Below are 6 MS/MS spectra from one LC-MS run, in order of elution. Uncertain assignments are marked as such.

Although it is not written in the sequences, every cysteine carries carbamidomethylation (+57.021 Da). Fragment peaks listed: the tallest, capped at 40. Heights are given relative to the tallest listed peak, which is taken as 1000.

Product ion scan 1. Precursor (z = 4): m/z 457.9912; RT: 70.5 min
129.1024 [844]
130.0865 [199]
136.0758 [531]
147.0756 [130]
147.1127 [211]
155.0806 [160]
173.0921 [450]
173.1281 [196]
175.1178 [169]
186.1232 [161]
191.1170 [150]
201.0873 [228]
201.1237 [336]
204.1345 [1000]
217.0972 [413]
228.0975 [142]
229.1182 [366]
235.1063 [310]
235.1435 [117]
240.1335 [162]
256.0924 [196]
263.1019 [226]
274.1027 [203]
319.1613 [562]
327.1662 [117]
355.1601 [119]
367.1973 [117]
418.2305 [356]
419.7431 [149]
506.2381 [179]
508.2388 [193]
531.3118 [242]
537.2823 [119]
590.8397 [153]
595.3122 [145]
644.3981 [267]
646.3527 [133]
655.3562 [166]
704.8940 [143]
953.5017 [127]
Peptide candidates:
  FDGTVEVKDGHLIVN(deam)GK [99%]
Monoisotopic mass: 1827.9367 Da
Backbone bonds with an ion: 12 of 16
Source protein: Glyceraldehyde-3-phosphate dehydrogenase A (gapA, P0A9B4)
Assigned peaks:
129.1024 [844] (y1-H2O)
130.0865 [199] (y1-NH3)
136.0758 [531] (?)
147.0756 [130] (?)
147.1127 [211] (y1)
155.0806 [160] (?)
173.0921 [450] (?)
173.1281 [196] (int(TV-CO))
175.1178 [169] (?)
186.1232 [161] (y2-H2O)
191.1170 [150] (?)
201.0873 [228] (?)
201.1237 [336] (int(TV))
204.1345 [1000] (y2)
217.0972 [413] (?)
228.0975 [142] (?)
229.1182 [366] (int(VE))
235.1063 [310] (a2)
235.1435 [117] (?)
240.1335 [162] (?)
256.0924 [196] (int(DGT-H2O))
263.1019 [226] (b2)
274.1027 [203] (int(DGT))
319.1613 [562] (y3)
327.1662 [117] (?)
355.1601 [119] (?)
367.1973 [117] (?)
418.2305 [356] (y4)
419.7431 [149] (y8^2)
506.2381 [179] (?)
508.2388 [193] (?)
531.3118 [242] (y5)
537.2823 [119] (?)
590.8397 [153] (y11^2)
595.3122 [145] (?)
644.3981 [267] (y6)
646.3527 [133] (y12-H2O^2)
655.3562 [166] (y12^2)
704.8940 [143] (y13^2)
953.5017 [127] (y9)

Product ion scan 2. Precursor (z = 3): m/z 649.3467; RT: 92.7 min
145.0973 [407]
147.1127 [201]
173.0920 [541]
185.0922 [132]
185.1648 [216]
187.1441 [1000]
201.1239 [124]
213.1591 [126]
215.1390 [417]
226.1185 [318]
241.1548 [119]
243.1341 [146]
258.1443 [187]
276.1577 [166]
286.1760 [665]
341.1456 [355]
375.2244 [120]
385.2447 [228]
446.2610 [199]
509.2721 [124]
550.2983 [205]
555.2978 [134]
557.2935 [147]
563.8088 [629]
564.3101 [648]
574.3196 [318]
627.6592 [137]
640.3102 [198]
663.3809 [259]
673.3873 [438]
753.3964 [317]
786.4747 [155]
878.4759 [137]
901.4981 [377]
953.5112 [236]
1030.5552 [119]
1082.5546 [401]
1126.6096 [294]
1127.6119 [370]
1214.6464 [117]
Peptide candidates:
  TALVMGSASPQDLVQAVEK selected as M+2 [99%]
Monoisotopic mass: 1943.0034 Da
Backbone bonds with an ion: 12 of 18
Source protein: Copper-exporting P-type ATPase (copA, Q8XD24)
Assigned peaks:
145.0973 [407] (a2)
147.1127 [201] (y1)
173.0920 [541] (b2)
185.0922 [132] (int(SP))
185.1648 [216] (int(LV-CO))
187.1441 [1000] (?)
201.1239 [124] (?)
213.1591 [126] (int(LV))
215.1390 [417] (?)
226.1185 [318] (int(PQ))
241.1548 [119] (?)
243.1341 [146] (?)
258.1443 [187] (y2-H2O)
276.1577 [166] (y2)
286.1760 [665] (b3)
341.1456 [355] (int(PQD))
375.2244 [120] (y3)
385.2447 [228] (b4)
446.2610 [199] (y4)
509.2721 [124] (?)
550.2983 [205] (?)
555.2978 [134] (b6-H2O)
557.2935 [147] (y5-NH3)
563.8088 [629] (y10^2)
564.3101 [648] (y10^2 isotope)
574.3196 [318] (y5)
627.6592 [137] (?)
640.3102 [198] (?)
663.3809 [259] (?)
673.3873 [438] (y6)
753.3964 [317] (?)
786.4747 [155] (y7)
878.4759 [137] (?)
901.4981 [377] (y8)
953.5112 [236] (?)
1030.5552 [119] (?)
1082.5546 [401] (?)
1126.6096 [294] (y10)
1127.6119 [370] (y10 isotope)
1214.6464 [117] (?)

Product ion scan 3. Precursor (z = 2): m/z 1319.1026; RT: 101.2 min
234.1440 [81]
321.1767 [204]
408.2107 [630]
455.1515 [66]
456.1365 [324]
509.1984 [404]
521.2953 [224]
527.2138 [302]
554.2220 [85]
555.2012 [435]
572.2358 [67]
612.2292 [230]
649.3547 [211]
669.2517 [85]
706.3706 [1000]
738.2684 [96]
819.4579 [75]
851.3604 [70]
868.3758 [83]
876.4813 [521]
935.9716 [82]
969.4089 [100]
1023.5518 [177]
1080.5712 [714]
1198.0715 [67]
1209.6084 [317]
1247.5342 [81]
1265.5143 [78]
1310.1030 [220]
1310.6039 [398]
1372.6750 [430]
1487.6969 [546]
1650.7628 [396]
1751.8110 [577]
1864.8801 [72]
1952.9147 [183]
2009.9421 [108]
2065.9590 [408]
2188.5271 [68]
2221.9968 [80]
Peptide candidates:
  QN(deam)GDGVGGSITYDYEGFGIGGAISSSK [99%]
Monoisotopic mass: 2636.1878 Da
Backbone bonds with an ion: 17 of 26
Source protein: Outer membrane porin C (ompC, P06996)
Assigned peaks:
234.1440 [81] (y2)
321.1767 [204] (y3)
408.2107 [630] (y4)
455.1515 [66] (b5-H2O)
456.1365 [324] (b5-NH3)
509.1984 [404] (?)
521.2953 [224] (y5)
527.2138 [302] (?)
554.2220 [85] (b6-H2O)
555.2012 [435] (b6-NH3)
572.2358 [67] (b6)
612.2292 [230] (b7-NH3)
649.3547 [211] (y7)
669.2517 [85] (b8-NH3)
706.3706 [1000] (y8)
738.2684 [96] (?)
819.4579 [75] (y9)
851.3604 [70] (?)
868.3758 [83] (b10-H2O)
876.4813 [521] (y10)
935.9716 [82] (?)
969.4089 [100] (b11-H2O)
1023.5518 [177] (y11)
1080.5712 [714] (y12)
1198.0715 [67] (?)
1209.6084 [317] (y13)
1247.5342 [81] (b13-H2O)
1265.5143 [78] (b13)
1310.1030 [220] (precursor-H2O^2)
1310.6039 [398] (precursor-NH3^2)
1372.6750 [430] (y14)
1487.6969 [546] (y15)
1650.7628 [396] (y16)
1751.8110 [577] (y17)
1864.8801 [72] (y18)
1952.9147 [183] (?)
2009.9421 [108] (?)
2065.9590 [408] (y21)
2188.5271 [68] (?)
2221.9968 [80] (?)

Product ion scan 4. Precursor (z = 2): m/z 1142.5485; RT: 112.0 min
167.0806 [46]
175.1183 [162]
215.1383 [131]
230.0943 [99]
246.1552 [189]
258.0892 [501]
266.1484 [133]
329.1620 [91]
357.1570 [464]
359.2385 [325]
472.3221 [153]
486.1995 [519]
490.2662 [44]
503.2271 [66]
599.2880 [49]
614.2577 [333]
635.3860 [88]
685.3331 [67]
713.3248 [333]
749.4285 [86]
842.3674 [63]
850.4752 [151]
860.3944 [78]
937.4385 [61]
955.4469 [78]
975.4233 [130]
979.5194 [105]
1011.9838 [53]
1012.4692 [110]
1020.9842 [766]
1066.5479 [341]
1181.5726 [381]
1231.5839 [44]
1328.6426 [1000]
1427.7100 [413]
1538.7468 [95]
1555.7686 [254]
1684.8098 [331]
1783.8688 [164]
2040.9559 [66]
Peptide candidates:
  EIPCVEQVFDSETNYILAR selected as M+1 [99%]
Monoisotopic mass: 2282.0889 Da
Backbone bonds with an ion: 16 of 18
Source protein: Histidinol-phosphate aminotransferase (hisC, Q9S5G6)
Assigned peaks:
167.0806 [46] (?)
175.1183 [162] (y1)
215.1383 [131] (a2)
230.0943 [99] (int(PC-CO))
246.1552 [189] (y2)
258.0892 [501] (int(PC))
266.1484 [133] (?)
329.1620 [91] (?)
357.1570 [464] (int(PCV))
359.2385 [325] (y3)
472.3221 [153] (y4)
486.1995 [519] (int(PCVE))
490.2662 [44] (?)
503.2271 [66] (?)
599.2880 [49] (b5)
614.2577 [333] (int(PCVEQ))
635.3860 [88] (y5)
685.3331 [67] (?)
713.3248 [333] (int(PCVEQV))
749.4285 [86] (y6)
842.3674 [63] (?)
850.4752 [151] (y7)
860.3944 [78] (?)
937.4385 [61] (b8-H2O)
955.4469 [78] (b8)
975.4233 [130] (?)
979.5194 [105] (y8)
1011.9838 [53] (y17-H2O^2)
1012.4692 [110] (y17-NH3^2)
1020.9842 [766] (y17^2)
1066.5479 [341] (y9)
1181.5726 [381] (y10)
1231.5839 [44] (?)
1328.6426 [1000] (y11)
1427.7100 [413] (y12)
1538.7468 [95] (y13-NH3)
1555.7686 [254] (y13)
1684.8098 [331] (y14)
1783.8688 [164] (y15)
2040.9559 [66] (y17)

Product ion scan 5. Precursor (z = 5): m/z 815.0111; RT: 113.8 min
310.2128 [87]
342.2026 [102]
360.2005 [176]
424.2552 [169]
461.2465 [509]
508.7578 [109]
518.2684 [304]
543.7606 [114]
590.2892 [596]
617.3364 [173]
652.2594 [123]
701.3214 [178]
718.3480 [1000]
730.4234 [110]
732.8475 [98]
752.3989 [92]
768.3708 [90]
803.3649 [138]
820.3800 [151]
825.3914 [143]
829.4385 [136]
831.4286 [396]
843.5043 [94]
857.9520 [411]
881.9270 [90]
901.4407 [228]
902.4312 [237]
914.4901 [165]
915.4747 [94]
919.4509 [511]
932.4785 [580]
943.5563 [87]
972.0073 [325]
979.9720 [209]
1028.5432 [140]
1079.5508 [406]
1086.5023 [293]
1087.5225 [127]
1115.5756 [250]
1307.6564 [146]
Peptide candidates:
  LATEFSGNVPVLNAGDGSNQHPTQTLLDLFTIQETQGR selected as M+2 [75%]
  LATEFSGNVPVLNAGDGSN(deam)QHPTQTLLDLFTIQETQGR selected as M+1 [5%]
A deamidated peptide is hard to tell from a heavier isotope of the unmodified one.
Assigned peaks (first sequence):
310.2128 [87] (int(PVL))
342.2026 [102] (int(LLD))
360.2005 [176] (y3)
424.2552 [169] (int(PVLN))
461.2465 [509] (y4)
508.7578 [109] (?)
518.2684 [304] (?)
543.7606 [114] (?)
590.2892 [596] (y5)
617.3364 [173] (?)
652.2594 [123] (?)
701.3214 [178] (y6-NH3)
718.3480 [1000] (y6)
730.4234 [110] (?)
732.8475 [98] (?)
752.3989 [92] (?)
768.3708 [90] (?)
803.3649 [138] (b8-NH3)
820.3800 [151] (b8)
825.3914 [143] (?)
829.4385 [136] (?)
831.4286 [396] (y7)
843.5043 [94] (?)
857.9520 [411] (?)
881.9270 [90] (?)
901.4407 [228] (b9-H2O)
902.4312 [237] (b9-NH3)
914.4901 [165] (?)
915.4747 [94] (?)
919.4509 [511] (b9)
932.4785 [580] (y8)
943.5563 [87] (?)
972.0073 [325] (y17-H2O^2)
979.9720 [209] (?)
1028.5432 [140] (?)
1079.5508 [406] (y9)
1086.5023 [293] (?)
1087.5225 [127] (?)
1115.5756 [250] (b11)
1307.6564 [146] (y11)

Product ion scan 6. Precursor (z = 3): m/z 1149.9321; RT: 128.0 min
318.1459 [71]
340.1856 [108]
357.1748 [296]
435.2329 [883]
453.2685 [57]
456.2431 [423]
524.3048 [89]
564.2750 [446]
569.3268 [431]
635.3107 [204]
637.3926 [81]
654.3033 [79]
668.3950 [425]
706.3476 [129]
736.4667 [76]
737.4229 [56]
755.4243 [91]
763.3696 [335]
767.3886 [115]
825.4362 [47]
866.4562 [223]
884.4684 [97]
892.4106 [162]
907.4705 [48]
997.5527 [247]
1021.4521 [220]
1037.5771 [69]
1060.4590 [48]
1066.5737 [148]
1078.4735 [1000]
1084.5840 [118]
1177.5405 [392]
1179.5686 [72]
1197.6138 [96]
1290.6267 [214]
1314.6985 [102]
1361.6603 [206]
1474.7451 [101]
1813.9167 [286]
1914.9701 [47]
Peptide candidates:
  DIQVLVSELSM(ox)VEATPELLALVGEEGAAEPYR selected as M+3 [90%]
Monoisotopic mass: 3443.7382 Da
Backbone bonds with an ion: 22 of 31
Source protein: Phosphoenolpyruvate carboxylase (ppc, Q8X743)
Assigned peaks:
318.1459 [71] (?)
340.1856 [108] (int(PEL))
357.1748 [296] (b3)
435.2329 [883] (y3)
453.2685 [57] (int(PELL))
456.2431 [423] (b4)
524.3048 [89] (int(PELLA))
564.2750 [446] (y4)
569.3268 [431] (b5)
635.3107 [204] (y5)
637.3926 [81] (int(PELLAL))
654.3033 [79] (?)
668.3950 [425] (b6)
706.3476 [129] (y6)
736.4667 [76] (?)
737.4229 [56] (?)
755.4243 [91] (b7)
763.3696 [335] (y7)
767.3886 [115] (?)
825.4362 [47] (?)
866.4562 [223] (b8-H2O)
884.4684 [97] (b8)
892.4106 [162] (y8)
907.4705 [48] (y17^2)
997.5527 [247] (b9)
1021.4521 [220] (y9)
1037.5771 [69] (?)
1060.4590 [48] (y10-H2O)
1066.5737 [148] (b10-H2O)
1078.4735 [1000] (y10)
1084.5840 [118] (b10)
1177.5405 [392] (y11)
1179.5686 [72] (?)
1197.6138 [96] (?)
1290.6267 [214] (y12)
1314.6985 [102] (?)
1361.6603 [206] (y13)
1474.7451 [101] (y14)
1813.9167 [286] (y17)
1914.9701 [47] (y18)

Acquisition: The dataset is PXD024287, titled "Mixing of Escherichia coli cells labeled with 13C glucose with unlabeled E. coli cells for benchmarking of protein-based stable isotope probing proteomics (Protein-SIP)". The sample originates from Escherichia coli. Benchmark for protein-based stable isotope probing (Protein-SIP) algorithms. Escherichia coli was grown to near-complete labeling on M9 glucose in which 1% or 10% of the glucose was single-carbon (13C2) or fully labeled (13C1-6) 13C glucose, in triplicate cultures. Labeled cells were then mixed with unlabeled cells at fixed ratios (50% to 99% unlabeled) to test quantification of partial labeling. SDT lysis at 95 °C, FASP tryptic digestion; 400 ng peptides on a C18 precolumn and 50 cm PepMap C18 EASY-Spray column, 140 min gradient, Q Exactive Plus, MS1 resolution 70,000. Experimental condition: strain: K-12; material: cell pellet; medium: M9 minimal medium with glucose. The enzyme used for digestion was trypsin. Which instrument and fragmentation? Q Exactive Plus and HCD.